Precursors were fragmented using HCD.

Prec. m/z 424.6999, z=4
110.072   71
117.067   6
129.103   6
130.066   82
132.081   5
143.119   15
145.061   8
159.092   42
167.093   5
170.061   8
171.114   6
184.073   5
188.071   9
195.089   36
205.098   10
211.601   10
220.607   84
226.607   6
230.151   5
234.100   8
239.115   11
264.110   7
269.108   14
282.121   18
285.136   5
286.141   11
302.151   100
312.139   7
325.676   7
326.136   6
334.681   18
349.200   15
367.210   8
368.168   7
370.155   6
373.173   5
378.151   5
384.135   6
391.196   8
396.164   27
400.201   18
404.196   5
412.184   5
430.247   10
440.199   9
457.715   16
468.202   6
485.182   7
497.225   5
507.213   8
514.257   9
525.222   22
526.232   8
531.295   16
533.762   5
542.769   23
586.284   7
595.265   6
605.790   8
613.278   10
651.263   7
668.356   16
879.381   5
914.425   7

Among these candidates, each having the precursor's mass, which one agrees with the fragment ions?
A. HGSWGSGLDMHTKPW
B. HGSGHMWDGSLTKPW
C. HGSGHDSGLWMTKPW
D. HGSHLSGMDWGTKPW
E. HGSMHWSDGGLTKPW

A

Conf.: confident
Peak identities:
| m/z | ion |
|---|---|
| 110.072 | Imm-H |
| 117.067 | int(GS-CO) |
| 143.119 | int(GL-CO) |
| 145.061 | int(GS) |
| 159.092 | Imm-W |
| 167.093 | a(2)+ |
| 171.114 | int(GL) |
| 195.089 | b(2)+ |
| 205.098 | y(1)+ |
| 230.151 | int(TK) |
| 239.115 | int(HT) |
| 264.110 | b(3)-H2O+ |
| 269.108 | int(MH) |
| 282.121 | b(3)+ |
| 286.141 | int(GLD) |
| 302.151 | y(2)+ |
| 325.676 | y(5)-H2O++ |
| 326.136 | b(7)-H2O++ |
| 334.681 | y(5)++ |
| 349.200 | int(HTK-H2O) |
| 367.210 | int(HTK) |
| 370.155 | int(MHT) |
| 373.173 | int(SGLD) |
| 384.135 | int(DMH) |
| 391.196 | y(10)+++ |
| 400.201 | y(6)++ |
| 430.247 | y(3)+ |
| 457.715 | y(7)++ |
| 468.202 | b(4)+ |
| 485.182 | int(DMHT) |
| 497.225 | a(5)+ |
| 507.213 | b(5)-H2O+ |
| 514.257 | y(8)++ |
| 525.222 | b(5)+ |
| 531.295 | y(4)+ |
| 533.762 | y(9)-H2O++ |
| 542.769 | y(9)++ |
| 586.284 | y(10)++ |
| 605.790 | y(11)-H2O++ |
| 651.263 | b(7)-H2O+ |
| 668.356 | y(5)+ |
| 879.381 | b(9)-H2O+ |
| 914.425 | y(7)+ |